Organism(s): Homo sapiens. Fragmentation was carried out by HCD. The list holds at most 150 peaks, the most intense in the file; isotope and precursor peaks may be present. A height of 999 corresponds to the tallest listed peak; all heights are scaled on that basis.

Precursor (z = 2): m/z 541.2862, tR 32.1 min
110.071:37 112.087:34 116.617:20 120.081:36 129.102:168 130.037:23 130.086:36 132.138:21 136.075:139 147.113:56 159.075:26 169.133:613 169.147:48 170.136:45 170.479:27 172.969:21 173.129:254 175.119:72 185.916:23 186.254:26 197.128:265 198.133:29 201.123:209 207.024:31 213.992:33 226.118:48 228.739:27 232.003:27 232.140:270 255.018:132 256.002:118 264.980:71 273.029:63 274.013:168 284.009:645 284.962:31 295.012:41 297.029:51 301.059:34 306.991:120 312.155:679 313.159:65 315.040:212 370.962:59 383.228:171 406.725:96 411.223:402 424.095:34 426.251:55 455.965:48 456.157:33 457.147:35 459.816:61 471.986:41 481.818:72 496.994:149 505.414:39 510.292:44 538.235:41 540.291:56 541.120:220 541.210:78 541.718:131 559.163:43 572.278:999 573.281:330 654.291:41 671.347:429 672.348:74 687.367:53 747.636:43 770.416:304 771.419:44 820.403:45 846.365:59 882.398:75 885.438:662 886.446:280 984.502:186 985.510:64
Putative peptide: PVDVVPQDGR
Confidence in the match: 99%
Modified residues: none
Mass error: +1.4 ppm
Explained intensity: 57%
Source protein: MYND-type zinc finger-containing chromatin reader ZMYND8 (ZMYND8, Q9ULU4)
Protein positions: 77-86
Organism: Homo sapiens
Fragment matches:
112.09	R-NH3 immonium
169.13	a2
170.14	a2 isotope
175.12	y1
197.13	b2
198.13	b2 isotope
226.12	int PQ
232.14	y2
312.16	b3
313.16	b3 isotope
383.23	a4
411.22	b4
510.29	b5
572.28	y5
573.28	y5 isotope
671.35	y6
672.35	y6 isotope
770.42	y7
771.42	y7 isotope
885.44	y8
886.45	y8 isotope
984.50	y9
985.51	y9 isotope